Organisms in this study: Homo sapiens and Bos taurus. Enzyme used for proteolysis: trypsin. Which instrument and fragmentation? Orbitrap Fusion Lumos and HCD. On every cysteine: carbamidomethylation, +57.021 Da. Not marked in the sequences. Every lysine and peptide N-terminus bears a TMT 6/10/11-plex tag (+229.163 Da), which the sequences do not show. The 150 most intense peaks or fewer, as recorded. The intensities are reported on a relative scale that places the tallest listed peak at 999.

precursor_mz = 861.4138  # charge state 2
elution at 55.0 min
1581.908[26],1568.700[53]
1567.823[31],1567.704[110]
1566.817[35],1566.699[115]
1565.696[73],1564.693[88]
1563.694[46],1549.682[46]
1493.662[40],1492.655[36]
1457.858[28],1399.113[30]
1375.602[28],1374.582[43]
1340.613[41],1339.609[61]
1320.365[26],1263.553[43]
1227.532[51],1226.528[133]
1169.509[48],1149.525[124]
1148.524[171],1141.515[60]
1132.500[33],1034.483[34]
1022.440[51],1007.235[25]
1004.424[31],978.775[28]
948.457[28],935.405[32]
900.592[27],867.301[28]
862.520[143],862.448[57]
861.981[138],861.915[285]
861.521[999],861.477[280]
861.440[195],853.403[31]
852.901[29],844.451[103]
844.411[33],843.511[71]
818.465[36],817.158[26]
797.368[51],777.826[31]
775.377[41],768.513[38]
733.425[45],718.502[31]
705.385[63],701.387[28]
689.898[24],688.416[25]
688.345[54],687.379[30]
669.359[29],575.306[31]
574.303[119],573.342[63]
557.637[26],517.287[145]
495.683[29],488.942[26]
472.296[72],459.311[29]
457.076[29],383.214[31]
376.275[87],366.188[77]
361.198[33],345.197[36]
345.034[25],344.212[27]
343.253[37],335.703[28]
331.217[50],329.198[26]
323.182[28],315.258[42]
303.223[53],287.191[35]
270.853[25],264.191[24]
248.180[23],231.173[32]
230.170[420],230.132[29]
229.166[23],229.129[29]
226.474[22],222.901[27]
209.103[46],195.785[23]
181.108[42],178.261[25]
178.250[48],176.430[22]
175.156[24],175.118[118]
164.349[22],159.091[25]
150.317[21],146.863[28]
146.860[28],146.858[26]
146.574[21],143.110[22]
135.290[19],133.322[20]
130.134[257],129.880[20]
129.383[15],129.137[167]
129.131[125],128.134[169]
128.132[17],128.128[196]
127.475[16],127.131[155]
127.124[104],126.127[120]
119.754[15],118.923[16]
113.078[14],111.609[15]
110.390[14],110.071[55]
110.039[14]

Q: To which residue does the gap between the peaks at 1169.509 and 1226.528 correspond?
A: The observed gap, 57.019, agrees with the residue mass of glycine (G), 57.021.

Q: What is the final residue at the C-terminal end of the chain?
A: The residue is arginine (R).

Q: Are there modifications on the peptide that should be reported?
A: Modifications to report: none.

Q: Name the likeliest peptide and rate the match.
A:
1. TQDNSCSFGLHAR | 99%

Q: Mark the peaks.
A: 175.118 = y1 +R | 383.214 = y3 +HA | 1034.483 = y9 | 1148.524 = y10 +N | 1263.553 = y11 +D | 331.217 = b1 +T | 574.303 = b3 +QD | 688.345 = b4 +N | 775.377 = b5 +S | 935.405 = b6 +C | 1022.440 = b7 +S | 1169.509 = b8 +F | 1226.528 = b9 +G | 1339.609 = b10 +L | 229.129 = y2-NH3 | 366.188 = y3-NH3 | 1374.582 = y12-NH3 | 1004.424 = b7-H2O | 303.223 = a1 | 1141.515 = a8 | 852.901 = precursor-NH3 2+ | 110.071 = immonium H | 230.170 = cleaved tag | 126.127 = tag reporter | 127.124 = tag reporter | 127.131 = tag reporter | 128.128 = tag reporter | 128.132 = tag reporter | 128.134 = tag reporter | 129.131 = tag reporter | 129.137 = tag reporter | 130.134 = tag reporter | 231.173 = cleaved tag isotope | 575.306 = b3 isotope | 853.403 = precursor-NH3 2+ isotope | 1149.525 = y10 isotope | 1227.532 = b9 isotope | 1340.613 = b10 isotope | 1375.602 = y12-NH3 isotope

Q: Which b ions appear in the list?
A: b1, b3, b4, b5, b6, b7, b8, b9 and b10.

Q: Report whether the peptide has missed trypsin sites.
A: None present.